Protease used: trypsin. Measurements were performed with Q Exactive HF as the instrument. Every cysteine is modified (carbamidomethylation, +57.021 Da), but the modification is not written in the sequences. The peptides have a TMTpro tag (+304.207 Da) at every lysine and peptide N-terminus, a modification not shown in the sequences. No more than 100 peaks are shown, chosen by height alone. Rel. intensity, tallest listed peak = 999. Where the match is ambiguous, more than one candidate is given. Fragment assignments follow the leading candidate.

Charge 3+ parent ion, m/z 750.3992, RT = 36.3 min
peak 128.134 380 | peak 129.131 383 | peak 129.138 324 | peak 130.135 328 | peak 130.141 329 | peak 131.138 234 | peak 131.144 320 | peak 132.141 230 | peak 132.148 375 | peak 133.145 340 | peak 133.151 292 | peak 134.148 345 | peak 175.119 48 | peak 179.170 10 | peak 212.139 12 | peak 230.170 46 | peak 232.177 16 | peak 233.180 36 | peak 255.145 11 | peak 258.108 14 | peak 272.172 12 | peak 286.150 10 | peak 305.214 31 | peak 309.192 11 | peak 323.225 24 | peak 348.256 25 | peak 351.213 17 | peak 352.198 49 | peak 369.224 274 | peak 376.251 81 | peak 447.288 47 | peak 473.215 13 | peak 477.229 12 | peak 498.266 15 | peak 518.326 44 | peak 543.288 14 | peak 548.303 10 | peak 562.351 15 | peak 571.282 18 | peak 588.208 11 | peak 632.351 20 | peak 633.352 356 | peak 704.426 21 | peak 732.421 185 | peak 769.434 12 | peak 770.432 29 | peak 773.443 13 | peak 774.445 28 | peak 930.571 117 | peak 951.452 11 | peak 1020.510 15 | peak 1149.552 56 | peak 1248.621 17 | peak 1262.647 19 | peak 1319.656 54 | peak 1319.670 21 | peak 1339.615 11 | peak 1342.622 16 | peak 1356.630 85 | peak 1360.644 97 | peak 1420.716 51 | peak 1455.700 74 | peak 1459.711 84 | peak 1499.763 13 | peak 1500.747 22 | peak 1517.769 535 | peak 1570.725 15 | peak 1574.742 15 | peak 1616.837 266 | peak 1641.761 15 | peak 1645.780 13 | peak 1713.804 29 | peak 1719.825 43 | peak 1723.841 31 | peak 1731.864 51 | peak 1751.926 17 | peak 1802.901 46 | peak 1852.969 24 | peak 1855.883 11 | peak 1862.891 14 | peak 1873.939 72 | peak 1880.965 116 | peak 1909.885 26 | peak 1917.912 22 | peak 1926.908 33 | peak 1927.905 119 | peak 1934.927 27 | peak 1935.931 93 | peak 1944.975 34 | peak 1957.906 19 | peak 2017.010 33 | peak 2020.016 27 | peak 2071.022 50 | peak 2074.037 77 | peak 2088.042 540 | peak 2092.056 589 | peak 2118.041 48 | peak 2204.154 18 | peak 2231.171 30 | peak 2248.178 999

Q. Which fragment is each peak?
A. y_1 at 175.119; y_2 at 272.172; y_3 at 369.224; y_4 at 498.266; y_5 at 930.571; y_8 at 1262.647; y_9 at 1319.670; y_10 at 1420.716; y_11 at 1517.769; y_12 at 1616.837; y_13 at 1731.864; y_14 at 1802.901; y_15 at 1873.939; b_1 at 376.251; b_2 at 447.288; b_3 at 518.326; b_4 at 633.352; b_5 at 732.421; b_12 at 1751.926; b_13 at 1880.965; y_2-NH3 at 255.145; y_3-H2O at 351.213; y_3-NH3 at 352.198; y_11-H2O at 1499.763; y_11-NH3 at 1500.747; a_1 at 348.256; a_5 at 704.426; a_13 at 1852.969; int(AAD) at 258.108; int(PTGGCD) at 588.208; cleaved tag at 305.214; reporter ion at 128.134; reporter ion at 129.131; reporter ion at 129.138; reporter ion at 130.135; reporter ion at 130.141; reporter ion at 131.138; reporter ion at 131.144; reporter ion at 132.141; reporter ion at 132.148; reporter ion at 133.145; reporter ion at 133.151; reporter ion at 134.148

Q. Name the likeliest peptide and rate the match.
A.
  AAADVPTGGCDKEPPR (prob. 0.99)